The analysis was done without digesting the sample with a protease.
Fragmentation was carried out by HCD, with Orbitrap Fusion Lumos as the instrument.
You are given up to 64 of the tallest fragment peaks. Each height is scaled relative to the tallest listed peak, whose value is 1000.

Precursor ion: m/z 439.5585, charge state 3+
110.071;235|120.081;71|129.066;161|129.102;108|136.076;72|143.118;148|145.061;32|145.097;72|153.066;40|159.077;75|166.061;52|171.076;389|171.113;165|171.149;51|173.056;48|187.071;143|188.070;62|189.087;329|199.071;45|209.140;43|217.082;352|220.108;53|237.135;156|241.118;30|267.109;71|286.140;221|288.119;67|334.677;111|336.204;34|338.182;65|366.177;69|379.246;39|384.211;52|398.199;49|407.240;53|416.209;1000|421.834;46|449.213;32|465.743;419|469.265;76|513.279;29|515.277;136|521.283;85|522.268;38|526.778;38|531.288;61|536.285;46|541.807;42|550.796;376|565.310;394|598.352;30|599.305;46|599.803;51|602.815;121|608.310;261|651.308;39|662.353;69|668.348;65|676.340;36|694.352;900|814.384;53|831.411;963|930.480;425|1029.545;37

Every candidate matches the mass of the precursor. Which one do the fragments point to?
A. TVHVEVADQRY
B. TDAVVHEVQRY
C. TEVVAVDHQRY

Answer: B, TDAVVHEVQRY.

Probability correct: 0.99
Peak annotations:
110.07 → Imm-H
136.08 → Imm-Y
143.12 → internal AV-28
159.08 → internal DA-28
171.11 → internal AV
187.07 → internal DA
189.09 → a2
199.07 → b2-18
209.14 → internal VH-28
217.08 → b2
237.14 → internal VH
267.11 → internal HE
286.14 → internal DAV
288.12 → b3
336.20 → internal VVH
338.18 → y2
366.18 → internal VHE
407.24 → internal AVVH
416.21 → y6^2+
449.21 → y3-17
465.74 → y7^2+
513.28 → internal EVQR
515.28 → y8^2+
550.80 → y9^2+
565.31 → y4
599.31 → y10-18^2+
599.80 → y10-18^2+ 13C
608.31 → y10^2+
676.34 → y5-18
694.35 → y5
814.38 → y6-17
831.41 → y6
930.48 → y7
1029.55 → y8